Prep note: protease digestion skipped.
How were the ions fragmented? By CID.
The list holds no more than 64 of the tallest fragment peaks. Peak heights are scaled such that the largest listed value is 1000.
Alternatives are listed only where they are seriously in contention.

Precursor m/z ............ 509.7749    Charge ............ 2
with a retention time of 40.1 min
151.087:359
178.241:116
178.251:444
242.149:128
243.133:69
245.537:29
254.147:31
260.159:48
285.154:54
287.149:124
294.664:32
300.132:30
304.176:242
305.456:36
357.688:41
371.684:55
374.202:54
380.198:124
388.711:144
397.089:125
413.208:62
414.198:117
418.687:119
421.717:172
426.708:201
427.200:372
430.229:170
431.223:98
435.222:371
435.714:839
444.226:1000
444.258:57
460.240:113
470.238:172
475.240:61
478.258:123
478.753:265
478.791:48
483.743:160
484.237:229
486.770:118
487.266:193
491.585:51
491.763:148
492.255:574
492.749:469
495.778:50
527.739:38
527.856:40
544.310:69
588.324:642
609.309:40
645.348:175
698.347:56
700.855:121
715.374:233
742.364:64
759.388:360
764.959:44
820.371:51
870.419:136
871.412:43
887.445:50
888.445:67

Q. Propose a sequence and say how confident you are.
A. FRNGLGNQL
P(correct): 0.99
Alternatives: n/a

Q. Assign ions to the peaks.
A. 242.149 = y2-H2O | 243.133 = y2-NH3 | 260.159 = y2 | 285.154 = int NGL | 287.149 = b2-NH3 | 294.664 = b5++ | 300.132 = int GNQ | 304.176 = b2 | 371.684 = b7-NH3++ | 374.202 = y3 | 380.198 = b7++ | 414.198 = y4-NH3 | 431.223 = y4 | 435.222 = b8-H2O++ | 435.714 = b8-NH3++ | 444.226 = b8++ | 475.240 = b4 | 544.310 = y5 | 588.324 = b5 | 645.348 = b6 | 698.347 = y7-NH3 | 715.374 = y7 | 742.364 = b7-NH3 | 759.388 = b7 | 870.419 = b8-NH3 | 887.445 = b8

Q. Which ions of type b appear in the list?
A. b2, b4, b5, b6, b7 and b8.

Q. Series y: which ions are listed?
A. y2, y3, y4, y5 and y7.

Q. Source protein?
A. Threonylcarbamoyladenosine tRNA methylthiotransferase (CDKAL1, Q5VV42), residues 518 to 526.

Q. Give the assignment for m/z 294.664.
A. m/z 294.664 is labelled b5++, which refers to the first 5 residues (FRNGL), charge 2+.